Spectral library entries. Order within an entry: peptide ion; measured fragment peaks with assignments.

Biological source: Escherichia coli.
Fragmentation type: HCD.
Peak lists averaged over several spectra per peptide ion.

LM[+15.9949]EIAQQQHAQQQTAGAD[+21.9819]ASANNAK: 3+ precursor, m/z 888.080
101.071|1473 = immonium Q
110.071|2502 = immonium H
129.102|2553 = y1-H2O
130.086|1836 = y1-NH3
147.113|3684 = y1
169.134|2362
175.119|1581
180.102|9999
197.129|4997 = b2-CH4SO
200.139|1606 = y2-H2O
215.139|953
218.150|3147 = y2
240.098|910
244.100|1481
257.125|1494 = internal QQ
261.127|6357 = b2
277.086|2190 = internal M[+15.9949]E
315.167|1101 = y3-NH3
326.172|3471 = b3-CH4SO
332.193|1883 = y3
390.170|6825 = b3
446.237|1819 = y4
475.259|1067 = a4
503.255|1028 = b4
517.274|1260 = y5
604.306|1228 = y6
675.344|1598 = y7
697.324|1075
870.402|1672
918.431|1472
940.417|1389 = y10
972.435|1224 = y19-NH3(2+)
989.469|1279
1011.455|1017 = y11
1036.468|979 = y20-NH3(2+)
1072.493|1124
1080.498|1174 = y21(2+)
1090.517|998
1112.500|961 = y12
1567.724|911 = y16
Certainty: 99%

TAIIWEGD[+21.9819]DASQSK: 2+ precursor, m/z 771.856
120.081|969
129.102|2807 = y1-H2O
130.086|1880 = y1-NH3
136.076|1528
141.102|840
145.097|4231 = a2
147.113|2529 = y1
157.134|779
159.091|1871 = immonium W
173.092|9999 = b2
175.119|1764
199.180|1710 = internal II-CO
227.176|599 = internal II
234.145|3010 = y2
241.155|1722
268.166|524 = b3-H2O
272.176|735 = internal IW-CO
286.176|8246 = b3
300.170|767 = internal IW
399.260|740 = b4
542.253|1765
572.727|857 = y10(2+)
657.282|2059
701.233|1054
829.329|3308 = y8
830.306|821
908.406|912 = b8
940.366|1019 = y9-H2O
958.374|3479 = y9
1016.354|2605
1023.435|1850 = b9
1126.433|1312 = y10-H2O
1129.438|1124
1144.452|9120 = y10
1181.510|775 = b11
1257.533|4570 = y11
1281.568|1258 = a12
1309.572|553 = b12
1368.597|698
1370.611|944 = y12
Certainty: 99%

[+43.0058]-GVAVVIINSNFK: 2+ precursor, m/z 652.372
104.053|359
115.087|447
143.081|667
143.118|469 = internal VA-CO
147.113|364 = y1
169.097|593
171.113|529 = internal VA
172.108|822 = a2
200.103|5995 = b2
228.134|406 = internal IN
229.154|2612
261.090|443
270.181|407 = internal VAV
271.140|9999 = b3
294.181|449 = y2
370.208|4934 = b4
372.104|654
408.224|587 = y3
449.271|398
449.771|435
469.277|1752 = b5
485.296|529
495.256|1012 = y4
516.263|1730
592.270|434 = y5-NH3
609.299|1797 = y5
614.342|420
673.329|931
722.382|2527 = y6
764.362|448
784.449|832
786.419|722
835.466|3029 = y7
863.430|377
934.536|3759 = y8
967.522|585
968.560|641
1031.517|860
1033.602|1006 = y9
1104.639|369 = y10
Certainty: 99%

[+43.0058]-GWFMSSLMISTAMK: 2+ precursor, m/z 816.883
120.081|3718 = immonium F
129.102|433 = y1-H2O
133.061|487
147.112|470 = y1
159.092|7016 = immonium W
175.119|652
183.149|717
187.086|872
201.122|451 = internal SL
205.098|586
223.309|663
244.109|1896
273.161|430
278.152|529 = y2
287.114|9999 = b2
287.145|448
318.182|3022
344.194|446
356.072|415
371.193|2539
406.186|633 = a3
434.181|5390 = b3
450.238|908 = y4
537.271|2827 = y5
565.225|840 = b4
622.324|1670
650.352|1708 = y6
703.264|531
710.344|451
781.394|1643 = y7
834.351|551 = b7-H2O
894.473|645 = y8
957.878|503
981.512|1401 = y9
1033.503|1802
1068.537|3855 = y10
1076.539|453
1199.573|2863 = y11
1243.642|5410
1346.633|574 = y12
Certainty: 99%